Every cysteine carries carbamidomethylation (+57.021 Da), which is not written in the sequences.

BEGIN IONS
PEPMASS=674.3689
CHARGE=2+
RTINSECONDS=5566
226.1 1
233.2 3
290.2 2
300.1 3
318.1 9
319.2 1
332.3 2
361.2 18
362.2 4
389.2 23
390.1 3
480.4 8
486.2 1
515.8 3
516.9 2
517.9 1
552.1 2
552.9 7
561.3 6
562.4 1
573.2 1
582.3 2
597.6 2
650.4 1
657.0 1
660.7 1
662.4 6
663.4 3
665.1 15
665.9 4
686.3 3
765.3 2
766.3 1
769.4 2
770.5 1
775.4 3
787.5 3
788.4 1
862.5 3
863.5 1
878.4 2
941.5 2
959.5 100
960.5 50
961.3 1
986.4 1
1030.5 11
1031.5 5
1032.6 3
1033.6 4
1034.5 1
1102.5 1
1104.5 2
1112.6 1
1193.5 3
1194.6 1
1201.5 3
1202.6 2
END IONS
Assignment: GPYAPSITPFAVK
Match confidence: 0.50
Other contenders: GPYAPSLTPFAVK, 0.50
Mass alone cannot separate the I and L versions.
Marked peaks, assuming the first:
y9	959.5
y9 13C	960.5
b4	389.2
a4	361.2
p-H2O(2+)	665.1
y10	1030.5
b3	318.1
y9(2+)	480.4
y5	561.3
y6	662.4
b10	1031.5
b10 13C	1032.6
b4 13C	390.1
y8	862.5
y6 13C	663.4
y10(2+)	515.8
b8	787.5
b7	686.3
b12	1201.5
y7	775.4
y11	1193.5
b12 13C	1202.6
b6	573.2
y5 13C	562.4
b11	1102.5
y11 13C	1194.6
b8 13C	788.4
y8 13C	863.5

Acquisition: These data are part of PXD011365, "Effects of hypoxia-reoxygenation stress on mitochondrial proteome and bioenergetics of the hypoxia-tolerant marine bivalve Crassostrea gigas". Taxon: Magallana gigas. Experimental condition: material: gill mitochondria; extract: phosphoprotein-enriched mitochondrial proteins. Enzymatic digestion was performed using trypsin. Fragmentation mode: CID. Fragment m/z values are accurate only to about 0.5.